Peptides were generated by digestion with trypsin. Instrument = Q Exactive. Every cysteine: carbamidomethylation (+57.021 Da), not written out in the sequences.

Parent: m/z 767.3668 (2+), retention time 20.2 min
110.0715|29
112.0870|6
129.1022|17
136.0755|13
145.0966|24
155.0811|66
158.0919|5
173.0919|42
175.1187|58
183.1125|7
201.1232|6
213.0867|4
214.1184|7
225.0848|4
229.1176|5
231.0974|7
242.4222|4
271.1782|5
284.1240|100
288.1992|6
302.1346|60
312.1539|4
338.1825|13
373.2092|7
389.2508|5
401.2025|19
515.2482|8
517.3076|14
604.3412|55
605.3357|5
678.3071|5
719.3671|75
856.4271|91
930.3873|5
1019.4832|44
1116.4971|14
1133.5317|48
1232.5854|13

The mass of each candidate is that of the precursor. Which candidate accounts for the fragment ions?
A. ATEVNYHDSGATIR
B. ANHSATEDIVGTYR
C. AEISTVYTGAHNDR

A

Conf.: 99%
Identified fragments:
- imm H, 110.07
- imm R-NH3, 112.09
- imm Y, 136.08
- a2, 145.10
- b2-H2O, 155.08
- y1-NH3, 158.09
- b2, 173.09
- y1, 175.12
- EV-CO internal, 201.12
- TE-H2O internal, 213.09
- VN internal, 214.12
- EV internal, 229.12
- TE internal, 231.10
- y2-NH3, 271.18
- b3-H2O, 284.12
- y2, 288.20
- b3, 302.13
- a4, 373.21
- y3, 389.25
- b4, 401.20
- b5, 515.25
- y5, 517.31
- y6, 604.34
- b6, 678.31
- y7, 719.37
- y8, 856.43
- b8, 930.39
- y9, 1019.48
- y10-NH3, 1116.50
- y10, 1133.53